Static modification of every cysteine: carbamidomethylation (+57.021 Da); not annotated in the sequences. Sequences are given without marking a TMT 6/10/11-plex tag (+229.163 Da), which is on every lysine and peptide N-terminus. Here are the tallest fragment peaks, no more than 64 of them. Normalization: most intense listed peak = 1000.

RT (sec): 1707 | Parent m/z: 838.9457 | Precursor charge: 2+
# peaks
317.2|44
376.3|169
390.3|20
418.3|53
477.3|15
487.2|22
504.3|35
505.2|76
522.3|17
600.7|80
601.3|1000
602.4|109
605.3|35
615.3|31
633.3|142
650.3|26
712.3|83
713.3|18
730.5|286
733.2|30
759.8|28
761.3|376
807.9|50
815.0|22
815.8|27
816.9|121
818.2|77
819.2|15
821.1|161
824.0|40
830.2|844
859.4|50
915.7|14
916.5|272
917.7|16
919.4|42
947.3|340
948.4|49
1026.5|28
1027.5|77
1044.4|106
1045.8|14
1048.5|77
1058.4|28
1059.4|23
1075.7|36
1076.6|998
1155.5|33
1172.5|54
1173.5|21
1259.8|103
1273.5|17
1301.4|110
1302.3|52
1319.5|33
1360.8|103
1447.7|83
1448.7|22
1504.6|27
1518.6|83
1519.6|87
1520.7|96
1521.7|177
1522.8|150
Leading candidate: STSQQGEEPQK
P(correct): 99%
Modified residues: only the fixed ones
Share of listed intensity explained: 79%
Bonds covered: 10 of 10
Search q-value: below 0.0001
Source protein: Synapsin-3 (Syn3, Q8JZP2)
Protein positions: 517-527
Organism: Mus musculus
Observed mass: 1675.877 Da
Residues the ladder does not order: none
Ion assignments: {"376.3": "y1", "504.3": "y2", "601.3": "y3", "730.5": "y4", "859.4": "y5", "916.5": "y6", "1044.4": "y7", "1172.5": "y8", "1259.8": "y9", "1360.8": "y10", "317.2": "b1", "418.3": "b2", "505.2": "b3", "633.3": "b4", "761.3": "b5", "818.2": "b6", "947.3": "b7", "1076.6": "b8", "1301.4": "b10", "712.3": "y4-H2O", "1026.5": "y7-H2O", "1027.5": "y7-NH3", "615.3": "b4-H2O", "1058.4": "b8-H2O", "477.3": "a3", "605.3": "a4", "919.4": "a7", "1048.5": "a8", "830.2": "parent-H2O++", "602.4": "y3 isotope", "819.2": "b6 isotope", "948.4": "b7 isotope", "1302.3": "b10 isotope"}

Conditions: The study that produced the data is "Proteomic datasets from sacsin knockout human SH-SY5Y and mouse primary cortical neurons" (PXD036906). Derived from Mus musculus. Digestion protease: trypsin. The data were collected using CID fragmentation. Fragment m/z values are accurate only to about 0.5.